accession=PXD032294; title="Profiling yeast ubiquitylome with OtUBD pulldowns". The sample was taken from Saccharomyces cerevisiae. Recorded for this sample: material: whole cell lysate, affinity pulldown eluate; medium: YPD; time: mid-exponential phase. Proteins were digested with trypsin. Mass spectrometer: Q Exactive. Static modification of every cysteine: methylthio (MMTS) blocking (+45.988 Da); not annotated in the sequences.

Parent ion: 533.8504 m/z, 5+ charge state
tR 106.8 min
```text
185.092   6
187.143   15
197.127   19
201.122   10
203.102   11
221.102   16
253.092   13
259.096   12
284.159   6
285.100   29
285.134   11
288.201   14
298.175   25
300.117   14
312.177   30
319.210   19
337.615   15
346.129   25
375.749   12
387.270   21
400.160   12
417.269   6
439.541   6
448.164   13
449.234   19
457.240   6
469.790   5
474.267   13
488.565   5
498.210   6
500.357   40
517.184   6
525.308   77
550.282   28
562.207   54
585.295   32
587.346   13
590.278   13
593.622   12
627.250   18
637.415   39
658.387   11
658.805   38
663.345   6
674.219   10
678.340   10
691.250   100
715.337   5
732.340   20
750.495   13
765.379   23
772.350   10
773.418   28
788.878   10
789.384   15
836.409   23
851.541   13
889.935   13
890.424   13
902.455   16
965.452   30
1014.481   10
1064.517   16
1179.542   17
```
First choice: HM[Oxidation]YNEPVTTLFHDVEASQTHHR, 99%
Theoretical neutral mass: 2664.2139 Da | Precursor error: +0.6 ppm | Matched intensity: 60% | Bonds covered: 17 of 21 | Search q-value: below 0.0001 | Measured neutral mass: 2664.216 Da
Fragment ions: 185.092 = int(TT-H2O); 197.127 = int(PV); 201.122 = int(VT); 203.102 = int(TT); 221.102 = b2-CH4SO; 253.092 = int(HD); 285.100 = b2; 285.134 = int(FH); 298.175 = int(PVT); 312.177 = y2; 337.615 = b5-NH3²⁺; 346.129 = b5²⁺; 400.160 = int(FHD); 439.541 = y11³⁺; 448.164 = b3; 449.234 = y3; 488.565 = y12³⁺; 498.210 = b4-CH4SO; 550.282 = y4; 562.207 = b4; 590.278 = y10²⁺; 593.622 = y15³⁺; 627.250 = b5-CH4SO; 658.805 = y11²⁺; 674.219 = b5-NH3; 678.340 = y5; 691.250 = b5; 732.340 = y12²⁺; 765.379 = y6; 788.878 = y13²⁺; 789.384 = y13²⁺+i; 836.409 = y7; 889.935 = y15²⁺; 965.452 = y8; 1064.517 = y9; 1179.542 = y10
Probable second peptide in the scan: NKLNDLEDALQQAK, 3+, precursor 533.95. Ions: 474.267 = y4; 585.295 = b5; 587.346 = y5; 658.387 = y6; 773.418 = y7; 902.455 = y8